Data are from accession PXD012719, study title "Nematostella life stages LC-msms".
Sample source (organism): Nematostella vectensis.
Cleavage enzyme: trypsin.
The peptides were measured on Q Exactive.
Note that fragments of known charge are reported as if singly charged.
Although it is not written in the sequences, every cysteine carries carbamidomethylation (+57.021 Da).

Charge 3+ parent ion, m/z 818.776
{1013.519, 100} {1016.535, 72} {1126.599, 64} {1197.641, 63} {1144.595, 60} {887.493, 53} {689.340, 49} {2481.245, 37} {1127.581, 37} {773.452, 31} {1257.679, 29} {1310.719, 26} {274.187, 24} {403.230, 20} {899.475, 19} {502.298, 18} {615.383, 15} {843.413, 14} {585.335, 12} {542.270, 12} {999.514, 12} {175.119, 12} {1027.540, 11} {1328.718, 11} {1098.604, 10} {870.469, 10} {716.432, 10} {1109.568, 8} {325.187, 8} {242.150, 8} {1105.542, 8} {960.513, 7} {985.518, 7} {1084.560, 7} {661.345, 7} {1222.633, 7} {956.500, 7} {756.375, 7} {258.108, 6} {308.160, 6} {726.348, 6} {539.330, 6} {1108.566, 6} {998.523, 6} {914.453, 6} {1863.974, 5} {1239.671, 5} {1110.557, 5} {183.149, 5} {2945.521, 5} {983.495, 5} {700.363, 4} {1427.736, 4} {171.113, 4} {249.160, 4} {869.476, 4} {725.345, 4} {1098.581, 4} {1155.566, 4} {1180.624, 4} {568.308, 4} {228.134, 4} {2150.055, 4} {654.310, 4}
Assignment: AVYAHFPINIAIQENGTLVEVR (very high)
Chemical formula: C112H176N30O32 | Calculated monoisotopic mass: 2453.3067 Da | Cleavages seen: 17 of 21 | Species: Nematostella vectensis | Residues the ladder does not order: A1-V2, Y3-H5, P7-I8
Peak labels:
m/z 1013.519: b9
m/z 1016.535: y9
m/z 1126.599: b10
m/z 1197.641: b11
m/z 1144.595: y10
m/z 887.493: y8
m/z 689.340: b6
m/z 773.452: y7
m/z 1257.679: y11
m/z 1310.719: b12
m/z 274.187: y2
m/z 403.230: y3
m/z 899.475: b8
m/z 502.298: y4
m/z 615.383: y5
m/z 542.270: b5
m/z 999.514: y9-NH3
m/z 175.119: y1
m/z 1328.718: y12
m/z 1098.604: a10
m/z 870.469: y8-NH3
m/z 716.432: y6
m/z 1109.568: b10-NH3
m/z 325.187: internal PIN
m/z 242.150: internal IQ
m/z 985.518: a9
m/z 661.345: a6
m/z 258.108: internal QE
m/z 998.523: y9-H2O
m/z 1239.671: y11-H2O
m/z 171.113: b2
m/z 869.476: y8-H2O
m/z 1180.624: b11-NH3
m/z 228.134: internal IN